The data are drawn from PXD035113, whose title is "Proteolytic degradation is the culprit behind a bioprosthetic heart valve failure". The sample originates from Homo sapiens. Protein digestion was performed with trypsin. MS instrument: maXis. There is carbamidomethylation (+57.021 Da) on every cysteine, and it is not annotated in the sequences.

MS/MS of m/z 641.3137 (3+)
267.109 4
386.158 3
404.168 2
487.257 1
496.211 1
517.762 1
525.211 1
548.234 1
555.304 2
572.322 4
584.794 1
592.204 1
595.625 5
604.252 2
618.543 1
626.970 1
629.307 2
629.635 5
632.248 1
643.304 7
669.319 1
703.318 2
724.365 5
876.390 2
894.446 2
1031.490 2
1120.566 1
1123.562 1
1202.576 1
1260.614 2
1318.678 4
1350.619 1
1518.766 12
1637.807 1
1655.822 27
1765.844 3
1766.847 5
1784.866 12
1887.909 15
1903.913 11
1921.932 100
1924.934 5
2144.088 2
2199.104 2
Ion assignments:
- 267.109: b2
- 386.158: b3-H2O
- 404.168: b3
- 555.304: y5-NH3
- 572.322: y5
- 595.625: y16+++
- 604.252: b5
- 703.318: b6
- 724.365: y13++
- 1120.566: y10
- 1202.576: y11-NH3
- 1318.678: y12
- 1350.619: b12
- 1518.766: y14
- 1637.807: y15-H2O
- 1655.822: y15
- 1766.847: y16-H2O
- 1784.866: y16
- 1921.932: parent
Match: HEHAEVVFTANDSGPRR (99%)
Modified residues: none | Calculated mass: 1920.9191 Da | Mass error: +0.1 ppm | Intensity explained: 73% | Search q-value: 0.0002 | Organism: Homo sapiens | Neutral mass: 1920.919 Da